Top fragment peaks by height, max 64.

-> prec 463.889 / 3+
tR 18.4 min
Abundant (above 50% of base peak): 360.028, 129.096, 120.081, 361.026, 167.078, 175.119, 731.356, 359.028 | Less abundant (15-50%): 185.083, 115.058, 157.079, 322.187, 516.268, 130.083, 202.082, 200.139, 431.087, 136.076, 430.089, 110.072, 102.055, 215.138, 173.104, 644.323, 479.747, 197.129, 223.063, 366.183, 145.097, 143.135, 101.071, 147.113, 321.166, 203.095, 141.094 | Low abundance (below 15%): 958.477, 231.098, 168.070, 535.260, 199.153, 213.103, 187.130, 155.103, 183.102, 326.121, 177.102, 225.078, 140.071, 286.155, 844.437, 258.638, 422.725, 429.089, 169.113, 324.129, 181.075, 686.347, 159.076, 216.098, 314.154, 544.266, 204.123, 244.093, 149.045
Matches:
  SNTENLSQH(cam)FR - highly likely
PTMs: carbamidomethylation on H9
Elemental formula: C57H88N20O21
Calculated mass: 1388.6433 Da
Share of listed intensity explained: 31%
Backbone bonds with an ion: 9 of 10
Source protein: LIM domain and actin-binding protein 1 (LIMA1, Q9UHB6)
Species: Homo sapiens
Precursor neutral mass: 1388.645 Da
Order not shown by the fragments: S1-N2
Annotation:
- 175.119: y1
- 322.187: y2
- 516.268: y3
- 258.638: y3 2+
- 644.323: y4
- 731.356: y5
- 366.183: y5 2+
- 844.437: y6
- 422.725: y6 2+
- 958.477: y7
- 479.747: y7 2+
- 544.266: y8 2+
- 202.082: b2
- 314.154: y4-NH3 2+
- 535.260: y8-H2O 2+
- 101.071: imm(Q)
- 102.055: imm(E)
- 110.072: imm(H)
- 120.081: imm(F)

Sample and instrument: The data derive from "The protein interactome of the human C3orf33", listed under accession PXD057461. The origin of the sample is Homo sapiens. Conditions of this sample: strain: U2OS; material: cells; genotype: stable expression of 3xFlag-tagged C3orf33; treatment: anti-Flag affinity purification; medium: DMEM high glucose with 10% FBS; extract: anti-Flag bead eluate (3xFlag peptide competition). The sample was digested using trypsin. Spectrometer: Q Exactive.